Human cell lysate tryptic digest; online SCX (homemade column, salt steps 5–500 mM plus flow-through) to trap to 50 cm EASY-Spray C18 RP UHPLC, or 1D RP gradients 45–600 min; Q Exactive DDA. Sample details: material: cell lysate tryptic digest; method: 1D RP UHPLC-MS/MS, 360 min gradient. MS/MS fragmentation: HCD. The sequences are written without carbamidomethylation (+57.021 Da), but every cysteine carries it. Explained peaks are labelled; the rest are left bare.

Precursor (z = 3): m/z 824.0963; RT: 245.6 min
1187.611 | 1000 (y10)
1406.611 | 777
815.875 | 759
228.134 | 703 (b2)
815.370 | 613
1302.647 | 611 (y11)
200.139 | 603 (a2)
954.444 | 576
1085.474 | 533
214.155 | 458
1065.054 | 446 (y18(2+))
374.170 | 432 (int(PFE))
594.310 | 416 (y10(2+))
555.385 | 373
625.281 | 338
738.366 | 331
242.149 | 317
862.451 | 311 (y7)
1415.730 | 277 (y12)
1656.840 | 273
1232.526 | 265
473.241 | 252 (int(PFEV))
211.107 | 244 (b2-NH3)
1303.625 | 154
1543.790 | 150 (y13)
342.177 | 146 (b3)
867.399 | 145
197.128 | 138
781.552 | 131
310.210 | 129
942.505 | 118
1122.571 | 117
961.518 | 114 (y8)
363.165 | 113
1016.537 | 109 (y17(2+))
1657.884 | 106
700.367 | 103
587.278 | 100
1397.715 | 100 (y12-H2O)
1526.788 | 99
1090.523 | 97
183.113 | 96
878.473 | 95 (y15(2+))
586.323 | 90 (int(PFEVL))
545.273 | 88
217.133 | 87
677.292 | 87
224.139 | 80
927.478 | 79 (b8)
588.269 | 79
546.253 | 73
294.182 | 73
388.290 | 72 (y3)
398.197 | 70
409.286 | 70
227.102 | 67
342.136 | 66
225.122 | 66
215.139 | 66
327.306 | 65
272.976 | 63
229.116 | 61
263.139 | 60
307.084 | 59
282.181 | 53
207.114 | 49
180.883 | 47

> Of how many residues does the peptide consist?
Its length is 21 residues.

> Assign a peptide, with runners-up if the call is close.
NLNPFEVLQIDPEVTDEEIKK (confident, 99%)

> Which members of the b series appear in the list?
b2, b3 and b8.

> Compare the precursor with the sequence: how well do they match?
+1.3 ppm, based on a calculated m/z of 824.0952.

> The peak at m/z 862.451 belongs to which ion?
The signal at m/z 862.451 is annotated y7: the last 7 residues (TDEEIKK), charge 1+.

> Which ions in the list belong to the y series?
y3, y7, y8, y10, y11, y12, y13, y15, y17 and y18.